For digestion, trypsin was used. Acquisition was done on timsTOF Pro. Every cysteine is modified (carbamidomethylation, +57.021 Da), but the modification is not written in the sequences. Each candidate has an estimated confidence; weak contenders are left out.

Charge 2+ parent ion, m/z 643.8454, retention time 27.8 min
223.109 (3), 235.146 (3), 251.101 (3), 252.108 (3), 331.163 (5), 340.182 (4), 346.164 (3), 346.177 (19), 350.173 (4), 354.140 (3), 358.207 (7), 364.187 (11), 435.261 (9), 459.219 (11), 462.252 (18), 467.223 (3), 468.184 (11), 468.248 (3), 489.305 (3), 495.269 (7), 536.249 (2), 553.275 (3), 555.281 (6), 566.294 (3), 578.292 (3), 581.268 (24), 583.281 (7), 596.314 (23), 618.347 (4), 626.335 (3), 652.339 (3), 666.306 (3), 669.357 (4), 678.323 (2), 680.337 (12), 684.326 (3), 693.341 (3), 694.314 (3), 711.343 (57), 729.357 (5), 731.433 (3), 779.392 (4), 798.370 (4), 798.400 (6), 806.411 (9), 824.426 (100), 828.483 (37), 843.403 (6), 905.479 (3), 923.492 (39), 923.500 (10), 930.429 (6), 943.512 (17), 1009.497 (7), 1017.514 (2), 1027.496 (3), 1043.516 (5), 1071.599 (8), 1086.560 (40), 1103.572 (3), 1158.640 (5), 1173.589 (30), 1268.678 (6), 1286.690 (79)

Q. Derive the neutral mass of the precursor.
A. The calculation (m/z − 1.00728) × 2 returns 1285.676 Da.

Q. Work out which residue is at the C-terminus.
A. The residue is lysine (K).

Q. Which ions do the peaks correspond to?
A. int. SY-CO at 223.109; int. SY at 251.101; int. HN at 252.108; b3-H2O at 346.177; int. SYV at 350.173; int. DTH at 354.140; y3 at 358.207; b3 at 364.187; y8++ at 462.252; int. IDTH at 467.223; int. DTHN at 468.184; y4 at 495.269; y10-H2O++ at 578.292; y5 at 596.314; y6-NH3 at 694.314; y6 at 711.343; y7-H2O at 806.411; y7 at 824.426; y8-H2O at 905.479; y8 at 923.492; b9 at 1043.516; y9 at 1086.560; y10 at 1173.589

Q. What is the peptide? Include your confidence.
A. LSYVIDTHNPK, probability 0.99

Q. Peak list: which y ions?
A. y3, y4, y5, y6, y7, y8, y9 and y10.